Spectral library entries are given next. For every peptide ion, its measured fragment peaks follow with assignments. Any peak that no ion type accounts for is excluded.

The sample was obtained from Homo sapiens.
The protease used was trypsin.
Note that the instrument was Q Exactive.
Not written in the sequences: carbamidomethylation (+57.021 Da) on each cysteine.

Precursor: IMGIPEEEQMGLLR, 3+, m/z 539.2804
158.0922  7 y1-NH3
175.1186  45 y1
217.1365  33 a2
245.1315  32 b2
271.1756  20 y2-NH3
288.2021  23 y2
302.1526  65 b3
356.1441  32 internal PEE
387.2390  27 a4
401.2857  8 y3
415.2362  13 b4
458.3077  100 y4
485.1849  19 internal PEEE
589.3469  67 y5
601.2968  23 y10++
613.2444  12 internal PEEEQ
700.3808  19 y6-NH3
717.4067  35 y6
846.4515  18 y7
975.4896  20 y8
1104.5308  8 y9
Confidence in the match: 0.90

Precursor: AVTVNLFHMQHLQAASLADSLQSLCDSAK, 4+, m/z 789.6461
143.1164  16 a2
147.1106  7 y1
201.1212  16 y2-NH3
218.1474  7 y2
228.1328  7 internal NL
254.1450  11 b3-H2O
272.1561  11 b3
305.1804  20 y3
353.2140  6 b4-H2O
420.2066  19 y4
445.7049  18 y8-H2O++
580.2404  45 y5
639.8226  6 b11++
693.3195  30 y6
696.3613  8 b12++
760.3915  20 b13++
780.3511  100 y7
795.9089  24 b14++
831.4280  32 b15++
865.9388  42 b16-H2O++
874.9437  33 b16++
890.3963  17 y8-H2O
891.3846  50 y8-NH3
908.4079  54 y8
922.4810  30 b17-H2O++
931.4839  11 b17++
939.4683  16 y18++
967.0025  17 b18++
1021.4930  8 y9
1024.5194  29 b19++
1059.0291  33 b20-H2O++
1068.0358  19 b20++
1391.7173  8 b12
Confidence in the match: 0.99

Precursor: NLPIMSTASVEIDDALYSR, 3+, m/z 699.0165
175.1183  19 y1
183.1484  38 internal LP-CO
200.1386  100 a2
201.1224  10 internal VE-CO
211.1432  41 internal LP
228.1333  32 b2
229.1170  14 internal VE
262.1492  21 y2
325.1860  9 b3
425.2129  37 y3
538.2982  24 y4
609.3346  47 y5
724.3590  45 y6
810.4205  10 b8-H2O
839.3854  86 y7
952.4709  55 y8
1063.5052  10 y9-H2O
1081.5089  49 y9
1180.5721  10 y10
1267.6179  17 y11
Confidence in the match: 0.99

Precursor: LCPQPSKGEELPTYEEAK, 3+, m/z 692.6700
147.1121  15 y1
185.0919  13 internal PS
198.1232  26 internal PQ-CO
216.1336  9 internal SK
218.1493  24 y2
226.1179  100 internal PQ
246.1264  38 a2
274.1210  75 b2
313.1853  32 internal PSK
347.1912  14 y3
419.2015  28 y7++
476.2285  9 y4
491.2125  8 internal PTYE
499.2458  9 b9++
601.6306  16 y16+++
620.2507  13 internal PTYEE
628.2933  15 internal PSKGEE
639.2961  15 y5
697.3452  14 y12++
740.3448  18 y6
740.8621  10 y13++
780.3801  8 y14-H2O++
789.3851  99 y14++
819.3812  11 y7-H2O
837.3962  100 y7
844.4072  16 y15-H2O++
844.9096  22 y15-H2O++ 13C
901.9412  57 y16++
950.4750  17 y8
1079.5131  14 y9
1126.5151  9 b10
1265.5841  31 y11
1577.7690  50 y14
Confidence in the match: 0.99

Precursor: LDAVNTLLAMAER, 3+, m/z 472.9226
143.1176  5 internal AV-CO
157.1329  8 internal LA-CO
158.0917  6 y1-NH3
171.1120  4 internal AV
173.0918  4 internal AE-CO
175.1184  28 y1
185.1281  7 internal LA
187.0704  4 internal DA
198.0862  8 internal NT-H2O
201.0874  5 internal AE
201.1225  6 a2
203.0843  5 internal AM
216.0966  7 internal NT
229.1172  13 b2
285.1526  5 internal AVN
286.1389  4 internal DAV
287.1321  4 y2-NH3
300.1534  17 b3
329.1789  7 internal NTL
358.1712  10 y3-NH3
371.2278  6 a4
375.1971  29 y3
386.2012  4 internal AVNT
399.2234  8 b4
506.2382  45 y4
577.2735  100 y5
596.2986  12 b6-H2O
614.3126  13 b6
690.3575  87 y6
709.3917  5 b7-H2O
710.3662  4 b7-NH3
803.4438  6 y7
Confidence in the match: 0.99